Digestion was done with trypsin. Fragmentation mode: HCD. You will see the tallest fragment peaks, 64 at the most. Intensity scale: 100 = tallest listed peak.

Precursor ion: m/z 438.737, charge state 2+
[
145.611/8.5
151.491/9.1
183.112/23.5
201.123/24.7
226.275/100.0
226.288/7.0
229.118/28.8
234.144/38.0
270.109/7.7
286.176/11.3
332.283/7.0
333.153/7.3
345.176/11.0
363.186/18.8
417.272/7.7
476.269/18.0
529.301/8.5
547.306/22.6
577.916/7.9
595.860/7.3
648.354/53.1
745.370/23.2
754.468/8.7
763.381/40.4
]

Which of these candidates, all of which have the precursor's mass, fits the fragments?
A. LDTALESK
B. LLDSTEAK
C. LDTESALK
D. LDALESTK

LDTALESK (A).

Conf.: secure
Explained peaks: 234.144 is y2 | 363.186 is y3 | 476.269 is y4 | 547.306 is y5 | 648.354 is y6 | 763.381 is y7 | 229.118 is b2 | 345.176 is y3-H2O | 529.301 is y5-H2O | 745.370 is y7-H2O | 201.123 is a2 | 286.176 is internal TAL